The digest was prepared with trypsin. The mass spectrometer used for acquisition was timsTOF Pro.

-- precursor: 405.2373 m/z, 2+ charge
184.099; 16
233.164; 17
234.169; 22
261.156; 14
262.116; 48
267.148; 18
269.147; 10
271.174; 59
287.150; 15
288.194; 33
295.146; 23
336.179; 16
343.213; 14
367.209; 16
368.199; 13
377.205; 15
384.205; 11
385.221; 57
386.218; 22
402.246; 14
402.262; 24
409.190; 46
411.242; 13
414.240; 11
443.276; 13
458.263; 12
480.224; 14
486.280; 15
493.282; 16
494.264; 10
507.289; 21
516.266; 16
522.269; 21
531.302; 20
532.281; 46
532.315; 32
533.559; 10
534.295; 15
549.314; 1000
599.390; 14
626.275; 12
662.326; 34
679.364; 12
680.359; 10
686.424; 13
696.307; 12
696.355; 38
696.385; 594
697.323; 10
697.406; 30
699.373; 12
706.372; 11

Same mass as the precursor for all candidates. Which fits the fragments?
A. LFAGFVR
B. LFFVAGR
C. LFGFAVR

Best fit: B
Matched b and y ion counts: 3 for A, 5 for B and 3 for C.

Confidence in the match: probable, 95%
Fragment ions: 233.164 a2; 261.156 b2; 267.148 internal FF-CO; 295.146 internal FF; 385.221 y4-NH3; 402.246 y4; 507.289 b4; 532.281 y5-NH3; 549.314 y5; 679.364 y6-NH3; 696.385 y6